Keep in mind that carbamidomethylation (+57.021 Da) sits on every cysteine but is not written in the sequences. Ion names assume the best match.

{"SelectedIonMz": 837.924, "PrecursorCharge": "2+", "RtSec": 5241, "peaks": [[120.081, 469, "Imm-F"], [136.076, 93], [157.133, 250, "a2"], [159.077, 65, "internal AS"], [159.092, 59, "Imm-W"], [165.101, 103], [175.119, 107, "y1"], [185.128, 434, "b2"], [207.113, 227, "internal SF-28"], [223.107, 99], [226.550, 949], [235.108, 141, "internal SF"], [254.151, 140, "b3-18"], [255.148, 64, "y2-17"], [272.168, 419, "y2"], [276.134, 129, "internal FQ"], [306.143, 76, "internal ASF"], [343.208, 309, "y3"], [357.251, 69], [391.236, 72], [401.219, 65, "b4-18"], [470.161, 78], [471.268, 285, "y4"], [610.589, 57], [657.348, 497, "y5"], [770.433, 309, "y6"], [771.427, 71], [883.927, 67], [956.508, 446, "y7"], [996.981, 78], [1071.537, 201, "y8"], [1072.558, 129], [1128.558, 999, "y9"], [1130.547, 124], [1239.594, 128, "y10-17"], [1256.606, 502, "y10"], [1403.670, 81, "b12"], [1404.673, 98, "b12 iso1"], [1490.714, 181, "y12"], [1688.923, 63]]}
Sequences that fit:
1. LASFQGDWLWQAPR	99%
Modified residues: none | Molecular formula: C79H111N21O20 | Calculated mass: 1673.8314 Da | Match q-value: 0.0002 | Measured neutral mass: 1673.833 Da | Order taken from the database: L1-A2, S3-F4

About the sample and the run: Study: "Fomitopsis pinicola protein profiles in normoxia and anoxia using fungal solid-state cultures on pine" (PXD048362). The sample is from Fomitopsis pinicola. Cleavage enzyme: trypsin. Data acquired on Orbitrap Exploris 480.